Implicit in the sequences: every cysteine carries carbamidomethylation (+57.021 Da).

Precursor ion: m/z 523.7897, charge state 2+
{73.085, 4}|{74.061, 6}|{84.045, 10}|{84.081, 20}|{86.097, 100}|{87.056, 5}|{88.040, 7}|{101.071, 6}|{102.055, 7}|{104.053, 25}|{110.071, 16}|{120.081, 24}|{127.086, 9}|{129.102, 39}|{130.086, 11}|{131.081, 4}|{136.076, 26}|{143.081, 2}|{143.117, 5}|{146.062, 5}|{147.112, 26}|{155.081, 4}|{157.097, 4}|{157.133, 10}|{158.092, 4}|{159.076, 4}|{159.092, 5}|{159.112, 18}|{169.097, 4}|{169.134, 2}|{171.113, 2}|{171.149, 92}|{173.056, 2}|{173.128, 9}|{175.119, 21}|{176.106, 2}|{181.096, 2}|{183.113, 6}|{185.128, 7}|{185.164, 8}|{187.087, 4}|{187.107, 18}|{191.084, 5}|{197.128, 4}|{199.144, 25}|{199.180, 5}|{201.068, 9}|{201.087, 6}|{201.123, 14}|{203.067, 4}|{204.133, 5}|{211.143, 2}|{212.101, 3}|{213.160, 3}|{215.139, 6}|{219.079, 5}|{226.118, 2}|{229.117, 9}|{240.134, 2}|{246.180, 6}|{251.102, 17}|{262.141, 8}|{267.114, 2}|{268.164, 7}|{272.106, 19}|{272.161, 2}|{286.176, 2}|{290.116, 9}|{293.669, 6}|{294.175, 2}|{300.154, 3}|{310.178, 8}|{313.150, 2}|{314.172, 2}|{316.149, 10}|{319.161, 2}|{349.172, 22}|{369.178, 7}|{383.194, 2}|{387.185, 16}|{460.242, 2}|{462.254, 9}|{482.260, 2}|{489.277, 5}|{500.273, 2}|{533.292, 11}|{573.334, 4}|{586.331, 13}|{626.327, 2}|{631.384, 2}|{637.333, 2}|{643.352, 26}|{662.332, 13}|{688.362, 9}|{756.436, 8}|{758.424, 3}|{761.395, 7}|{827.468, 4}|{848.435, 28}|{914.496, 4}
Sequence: VVSVEALSDK
Match confidence: secure
Elemental formula: C45H79N11O17; Monoisotopic mass: 1045.5655 Da
Peak identities:
147.11 y1
262.14 y2
349.17 y3
462.25 y4
533.29 y5
662.33 y6
848.44 y8
199.14 b2
286.18 b3
129.10 y1-H2O
130.09 y1-NH3
268.16 b3-H2O
171.15 a2
272.16 int. ALS
300.15 int. VEA
314.17 int. EAL
316.15 int. SVE
387.19 int. SVEA
84.05 imm. E-H2O
84.08 imm. K-NH3
86.10 imm. L/I
88.04 imm. D
102.06 imm. E

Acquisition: Fecal proteins reduced (DTT), alkylated (iodoacetamide), SP3 bead clean-up, trypsin digestion, two peptide elution fractions; nanoLC on Acclaim PepMap C18 coupled via TriVersa NanoMate to Q Exactive HF, full MS 350-1550 m/z at 120,000 resolution, label-free. Experimental condition: organism: human gut metagenome; material: feces. Digestion: trypsin. Acquired on Q Exactive HF.